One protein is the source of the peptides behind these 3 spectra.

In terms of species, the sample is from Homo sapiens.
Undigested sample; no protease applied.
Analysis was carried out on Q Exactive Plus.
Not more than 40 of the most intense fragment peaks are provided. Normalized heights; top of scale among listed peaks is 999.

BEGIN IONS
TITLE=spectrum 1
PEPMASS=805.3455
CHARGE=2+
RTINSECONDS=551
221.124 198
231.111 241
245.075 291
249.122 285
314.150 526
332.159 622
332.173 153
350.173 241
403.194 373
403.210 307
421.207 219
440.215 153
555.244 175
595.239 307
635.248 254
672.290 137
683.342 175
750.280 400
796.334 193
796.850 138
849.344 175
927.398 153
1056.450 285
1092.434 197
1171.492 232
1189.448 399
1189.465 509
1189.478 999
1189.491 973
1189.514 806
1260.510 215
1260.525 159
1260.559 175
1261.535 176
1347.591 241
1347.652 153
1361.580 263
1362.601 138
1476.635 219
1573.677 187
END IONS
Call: FTTAPDQVDKEDED
Match confidence: 99%
Fragment matches: y5 (635.248) | y6 (750.280) | y7 (849.344) | y9 (1092.434) | y10 (1189.491) | y10(2+) (595.239) | y11 (1260.525) | y12 (1361.580) | b2 (249.122) | b3 (350.173) | b4 (421.207) | b12 (1347.591) | b13 (1476.635) | y2-H2O (245.075) | y10-H2O (1171.492) | y12-H2O(2+) (672.290) | b2-H2O (231.111) | b3-H2O (332.159) | b4-H2O (403.194) | a2 (221.124) | p-H2O(2+) (796.334) | PDQV internal (440.215) | PDQVD internal (555.244) | y11 isotope (1261.535)

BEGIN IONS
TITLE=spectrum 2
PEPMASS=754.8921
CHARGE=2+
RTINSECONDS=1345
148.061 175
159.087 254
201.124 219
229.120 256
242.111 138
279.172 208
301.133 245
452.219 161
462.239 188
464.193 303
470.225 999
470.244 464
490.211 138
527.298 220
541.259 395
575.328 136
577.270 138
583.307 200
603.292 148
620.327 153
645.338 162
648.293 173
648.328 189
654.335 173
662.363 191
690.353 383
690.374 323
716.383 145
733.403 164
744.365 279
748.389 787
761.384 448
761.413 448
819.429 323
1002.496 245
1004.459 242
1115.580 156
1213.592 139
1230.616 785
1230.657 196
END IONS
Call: IIWNYAPSGIDIF
Match confidence: 99%
Fragment matches: y2 (279.172) | y7 (748.389) | y8 (819.429) | b4 (527.298) | b5 (690.353) | b6 (761.384) | b9 (1002.496) | b10 (1115.580) | b11 (1230.616) | b6-NH3 (744.365) | b11-NH3 (1213.592) | a5 (662.363) | a6 (733.403) | WNY internal (464.193) | PSGID internal (470.225) | PSGIDI internal (583.307)

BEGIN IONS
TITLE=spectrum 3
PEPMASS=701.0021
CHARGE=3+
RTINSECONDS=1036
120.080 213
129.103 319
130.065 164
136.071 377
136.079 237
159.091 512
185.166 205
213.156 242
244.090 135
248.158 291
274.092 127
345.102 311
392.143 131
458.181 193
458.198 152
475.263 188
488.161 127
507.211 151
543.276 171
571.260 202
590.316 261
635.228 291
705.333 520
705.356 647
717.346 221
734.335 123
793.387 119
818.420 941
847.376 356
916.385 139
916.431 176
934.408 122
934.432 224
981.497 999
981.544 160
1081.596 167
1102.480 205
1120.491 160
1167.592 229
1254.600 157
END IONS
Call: LVFDENESWYLDDNIKT
Match confidence: 90%
Fragment matches: y2 (248.158) | y5 (590.316) | y6 (705.333) | y7 (818.420) | y8 (981.497) | y10 (1254.600) | b2 (213.156) | b4 (475.263) | b7 (847.376) | b8 (934.408) | b9 (1120.491) | b8-H2O (916.385) | b9-H2O (1102.480) | a2 (185.166) | EN internal (244.090) | DDN internal (345.102) | FDE internal (392.143) | DENE internal (488.161) | imm. F (120.080) | imm. W (159.091)

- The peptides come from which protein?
  Ceruloplasmin (CP, P00450).

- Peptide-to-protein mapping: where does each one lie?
  IIWNYAPSGIDIF (381-393), FTTAPDQVDKEDED (600-613), LVFDENESWYLDDNIKT (921-937).

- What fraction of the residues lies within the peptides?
  The coverage comes to 44 of 1065 residues, or 4%.